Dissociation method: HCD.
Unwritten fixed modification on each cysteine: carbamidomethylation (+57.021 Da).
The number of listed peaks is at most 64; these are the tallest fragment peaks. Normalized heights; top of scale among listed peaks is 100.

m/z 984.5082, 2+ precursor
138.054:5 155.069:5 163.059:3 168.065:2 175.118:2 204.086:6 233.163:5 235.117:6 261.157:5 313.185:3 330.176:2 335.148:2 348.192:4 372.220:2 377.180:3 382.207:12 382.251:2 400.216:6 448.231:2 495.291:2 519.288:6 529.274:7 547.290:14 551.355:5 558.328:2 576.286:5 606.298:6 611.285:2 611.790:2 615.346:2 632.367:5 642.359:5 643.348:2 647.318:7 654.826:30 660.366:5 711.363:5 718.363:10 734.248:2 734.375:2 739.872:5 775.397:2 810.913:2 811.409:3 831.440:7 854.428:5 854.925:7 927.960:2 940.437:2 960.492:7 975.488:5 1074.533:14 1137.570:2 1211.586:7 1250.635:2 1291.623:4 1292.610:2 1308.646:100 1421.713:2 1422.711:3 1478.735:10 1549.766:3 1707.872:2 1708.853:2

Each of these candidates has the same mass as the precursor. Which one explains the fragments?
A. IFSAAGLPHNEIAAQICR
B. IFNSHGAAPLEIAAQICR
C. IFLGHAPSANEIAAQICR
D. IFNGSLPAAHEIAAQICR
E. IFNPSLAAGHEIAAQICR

The answer is A.

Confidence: 99%
Peak identities: 175.118 y1, 233.163 a2, 235.117 internal PH, 261.157 b2, 313.185 internal AQI, 330.176 b3-H2O, 335.148 y2, 348.192 b3, 377.180 internal FSAA, 448.231 y3, 519.288 a6, 529.274 b6-H2O, 547.290 b6, 576.286 y4, 606.298 y10²⁺, 642.359 b7-H2O, 647.318 y5, 654.826 y11²⁺, 660.366 b7, 711.363 y12²⁺, 718.363 y6, 739.872 y13²⁺, 775.397 y14²⁺, 810.913 y15²⁺, 811.409 y15²⁺ 13C, 831.440 y7, 854.428 y16²⁺, 854.925 y16²⁺ 13C, 927.960 y17²⁺, 960.492 y8, 975.488 parent-H2O²⁺, 1074.533 y9, 1137.570 b11, 1211.586 y10, 1250.635 b12, 1291.623 y11-NH3, 1308.646 y11, 1421.713 y12, 1422.711 y12 13C, 1478.735 y13, 1549.766 y14, 1707.872 y16